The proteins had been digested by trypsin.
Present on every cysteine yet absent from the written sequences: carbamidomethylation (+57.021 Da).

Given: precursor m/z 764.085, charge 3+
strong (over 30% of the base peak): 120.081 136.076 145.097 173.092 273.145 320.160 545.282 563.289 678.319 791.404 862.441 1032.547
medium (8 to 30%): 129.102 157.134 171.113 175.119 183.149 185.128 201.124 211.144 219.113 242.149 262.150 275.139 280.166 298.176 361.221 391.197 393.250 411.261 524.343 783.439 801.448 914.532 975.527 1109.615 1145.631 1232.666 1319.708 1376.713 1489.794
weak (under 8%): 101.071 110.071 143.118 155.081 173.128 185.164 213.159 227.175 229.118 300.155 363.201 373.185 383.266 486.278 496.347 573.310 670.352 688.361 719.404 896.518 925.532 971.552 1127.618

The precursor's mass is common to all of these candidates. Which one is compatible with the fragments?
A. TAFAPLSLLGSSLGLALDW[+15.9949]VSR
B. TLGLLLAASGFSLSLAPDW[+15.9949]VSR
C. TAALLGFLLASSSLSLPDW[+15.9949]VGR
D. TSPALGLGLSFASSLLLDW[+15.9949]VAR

A fits best. Series b and y, matched ions: 21 for A, 5 for B, 5 for C and 1 for D.

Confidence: high
Interpreted peaks:
1032.547  y9
120.081  imm(F)
545.282  y4-H2O
862.441  y7
791.404  y6
320.160  b3
678.319  y5
173.092  b2
563.289  y4
145.097  a2
273.145  y4-H2O++
975.527  y8
1376.713  y13
175.119  y1
391.197  b4
1145.631  b12
262.150  y2
801.448  b8
280.166  internal PLS-H2O
298.176  internal PLS
183.149  internal PL-CO
211.144  internal PL
411.261  internal PLSL
171.113  internal LG
1232.666  y11
783.439  b8-H2O
361.221  y3
201.124  internal LS
1319.708  y12
185.128  internal LA
157.134  internal LA-CO
242.149  internal GLA
219.113  internal AF
524.343  internal PLSLL
914.532  b9
1489.794  y14
143.118  internal LG-CO
971.552  b10
227.175  internal LL
173.128  internal LS-CO
1127.618  b12-H2O
896.518  b9-H2O
229.118  internal LD
670.352  b7-H2O
688.361  b7
363.201  a4
300.155  internal ALD
373.185  b4-H2O
155.081  b2-H2O